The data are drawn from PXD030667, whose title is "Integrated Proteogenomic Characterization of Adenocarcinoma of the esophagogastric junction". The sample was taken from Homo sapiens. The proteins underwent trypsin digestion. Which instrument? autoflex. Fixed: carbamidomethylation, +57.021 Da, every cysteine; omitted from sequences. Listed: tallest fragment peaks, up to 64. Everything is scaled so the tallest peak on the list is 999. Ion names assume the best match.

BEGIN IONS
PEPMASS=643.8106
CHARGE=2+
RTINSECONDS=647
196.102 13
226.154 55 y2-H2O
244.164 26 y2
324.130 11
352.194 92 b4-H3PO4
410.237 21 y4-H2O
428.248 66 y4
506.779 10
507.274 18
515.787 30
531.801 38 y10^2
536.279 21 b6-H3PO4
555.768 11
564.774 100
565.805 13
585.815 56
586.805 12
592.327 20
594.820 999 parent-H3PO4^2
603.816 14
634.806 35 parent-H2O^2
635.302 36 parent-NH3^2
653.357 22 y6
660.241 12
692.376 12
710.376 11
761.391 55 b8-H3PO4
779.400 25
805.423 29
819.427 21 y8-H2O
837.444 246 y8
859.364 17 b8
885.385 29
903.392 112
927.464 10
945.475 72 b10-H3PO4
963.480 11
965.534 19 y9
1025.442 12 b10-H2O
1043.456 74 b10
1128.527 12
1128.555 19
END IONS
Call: GS[Phospho]PKPSPQPSPK
P(correct): 99%
Modified residues: phosphorylation on S2; Calculated mass: 1285.6068 Da; Precursor error: -0.1 ppm; Matched intensity: 76%; Bonds covered: 6 of 11; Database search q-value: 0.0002; Protein match: Leiomodin-1 (LMOD1, P29536); Residues: 507-518; Taxon: Homo sapiens; Measured neutral mass: 1285.607 Da; Order not shown by the fragments: G1-S2, P5-S6, P7-Q8, P9-S10, P11-K12